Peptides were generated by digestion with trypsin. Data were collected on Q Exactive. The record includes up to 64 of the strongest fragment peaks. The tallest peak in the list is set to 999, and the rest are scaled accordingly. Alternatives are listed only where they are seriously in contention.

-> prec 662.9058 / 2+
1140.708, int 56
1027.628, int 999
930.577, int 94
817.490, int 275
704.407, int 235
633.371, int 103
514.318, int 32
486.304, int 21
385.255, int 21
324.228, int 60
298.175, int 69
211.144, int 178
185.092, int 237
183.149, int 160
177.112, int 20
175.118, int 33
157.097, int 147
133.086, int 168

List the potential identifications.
{"SPLPLLAFTPLR": 0.99}

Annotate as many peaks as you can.
a(2) 157.097; y(1) 175.118; int(PL-CO) 183.149; b(2) 185.092; int(PL) 211.144; b(3) 298.175; int(LPL) 324.228; y(3) 385.255; y(4) 486.304; y(9) 2+ 514.318; y(5) 633.371; y(6) 704.407; y(7) 817.490; y(8) 930.577; y(9) 1027.628; y(10) 1140.708

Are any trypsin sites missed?
No.

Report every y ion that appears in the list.
y1, y3, y4, y5, y6, y7, y8, y9 and y10.